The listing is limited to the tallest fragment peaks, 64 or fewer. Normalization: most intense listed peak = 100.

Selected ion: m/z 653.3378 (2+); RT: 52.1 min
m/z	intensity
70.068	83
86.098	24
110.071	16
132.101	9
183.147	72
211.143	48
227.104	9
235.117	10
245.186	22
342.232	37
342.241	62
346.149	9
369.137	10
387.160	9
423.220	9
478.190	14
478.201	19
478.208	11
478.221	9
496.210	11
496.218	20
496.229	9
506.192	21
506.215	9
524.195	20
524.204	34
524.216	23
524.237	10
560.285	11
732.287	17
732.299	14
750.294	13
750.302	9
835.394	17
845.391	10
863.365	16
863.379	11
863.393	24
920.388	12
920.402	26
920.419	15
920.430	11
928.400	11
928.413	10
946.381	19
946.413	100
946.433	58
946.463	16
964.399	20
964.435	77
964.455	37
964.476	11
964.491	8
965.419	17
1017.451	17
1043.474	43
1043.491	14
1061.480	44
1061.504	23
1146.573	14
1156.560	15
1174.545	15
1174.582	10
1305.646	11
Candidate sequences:
  EEQHPELTPLL | confident, 99%
PTMs: none | Calculated mass: 1304.6612 Da | Precursor error: -0.1 ppm | Share of listed intensity explained: 55% | Bonds covered: 7 of 10 | Residues the ladder does not order: E1-Q3, P5-E6
Peak labels: immonium P = 70.068 | immonium L/I = 86.098 | immonium H = 110.071 | y1 = 132.101 | internal PL-28 = 183.147 | internal PL = 211.143 | internal PE = 227.104 | internal HP = 235.117 | y2 = 245.186 | y3 = 342.241 | b3-18 = 369.137 | b3 = 387.160 | a4 = 496.218 | b4-18 = 506.192 | b4 = 524.204 | b6-18 = 732.299 | b6 = 750.302 | a7 = 835.394 | b7-18 = 845.391 | b7 = 863.393 | b8-18 = 946.433 | b8 = 964.435 | b9-18 = 1043.474 | b9 = 1061.480 | a10 = 1146.573 | b10-18 = 1156.560 | b10 = 1174.582

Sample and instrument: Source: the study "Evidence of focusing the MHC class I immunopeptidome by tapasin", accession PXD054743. Source species: Homo sapiens. Conditions of this sample: strain: LCL 721.220; material: B-lymphoblast cell line; genotype: HLA-B*44:05 W147A mutant with tapasin; extract: MHC class I immunoaffinity purified peptides, acid eluted; fraction: 3. These peptides were analyzed without prior protease digestion. Source instrument: TripleTOF 5600.